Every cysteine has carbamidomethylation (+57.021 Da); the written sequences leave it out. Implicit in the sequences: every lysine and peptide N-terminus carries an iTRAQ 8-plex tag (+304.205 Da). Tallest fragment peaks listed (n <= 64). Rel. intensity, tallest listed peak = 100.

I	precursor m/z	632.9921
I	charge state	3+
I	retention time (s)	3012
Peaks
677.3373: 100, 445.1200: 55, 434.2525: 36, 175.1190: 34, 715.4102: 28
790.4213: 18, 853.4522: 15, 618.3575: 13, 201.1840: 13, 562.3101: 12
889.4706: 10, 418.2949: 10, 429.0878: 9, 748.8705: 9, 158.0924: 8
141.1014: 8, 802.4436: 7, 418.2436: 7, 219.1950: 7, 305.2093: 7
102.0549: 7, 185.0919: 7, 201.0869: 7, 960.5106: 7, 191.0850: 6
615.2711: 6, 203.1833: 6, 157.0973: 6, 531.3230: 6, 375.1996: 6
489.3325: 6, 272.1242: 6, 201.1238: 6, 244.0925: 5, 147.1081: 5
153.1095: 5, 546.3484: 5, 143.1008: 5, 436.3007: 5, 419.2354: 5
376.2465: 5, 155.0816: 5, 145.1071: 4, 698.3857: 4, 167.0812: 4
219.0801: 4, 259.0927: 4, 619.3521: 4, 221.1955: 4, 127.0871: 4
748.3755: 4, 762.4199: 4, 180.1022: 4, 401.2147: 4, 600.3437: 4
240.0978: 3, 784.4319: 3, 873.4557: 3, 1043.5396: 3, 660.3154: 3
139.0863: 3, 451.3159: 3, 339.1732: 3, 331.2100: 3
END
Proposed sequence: EQDIM[+15.9949]ASSPSLSGVR - 0.99
Modifications: oxidation on M5 | Molecular formula: C71[13C]7H133N22[15N]O29S | Calculated monoisotopic mass: 1895.9565 Da | Error: -1.1 ppm | Matched intensity: 62% | Cleavages seen: 13 of 14 | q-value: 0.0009 | Residues the ladder does not order: G13-V14
Matched peaks: 102.0549 -> imm(E), 157.0973 -> int(GV), 158.0924 -> y1-NH3, 167.0812 -> int(SP-H2O), 175.1190 -> y1, 185.0919 -> int(SP), 191.0850 -> int(M[+15.9949]A-CO), 201.1238 -> int(SL), 219.0801 -> int(M[+15.9949]A), 244.0925 -> int(QD), 272.1242 -> int(SSP), 305.2093 -> intact tag, 331.2100 -> y3, 401.2147 -> y4-NH3, 418.2436 -> y4, 434.2525 -> b1, 531.3230 -> y5, 562.3101 -> b2, 600.3437 -> y6-H2O, 618.3575 -> y6, 619.3521 -> y6 isotope, 660.3154 -> b3-NH3, 677.3373 -> b3, 698.3857 -> y7-NH3, 715.4102 -> y7, 762.4199 -> a4, 784.4319 -> y8-H2O, 790.4213 -> b4, 802.4436 -> y8, 873.4557 -> b5-CH4SO, 889.4706 -> y9, 960.5106 -> y10, 1043.5396 -> y11-CH4SO

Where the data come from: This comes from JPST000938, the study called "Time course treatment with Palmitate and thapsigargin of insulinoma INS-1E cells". Sample origin: Rattus rattus. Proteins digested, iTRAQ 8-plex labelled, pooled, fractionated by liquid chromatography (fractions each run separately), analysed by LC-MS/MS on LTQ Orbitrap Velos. Cleaved with trypsin. Which instrument and fragmentation? LTQ Orbitrap Velos and HCD.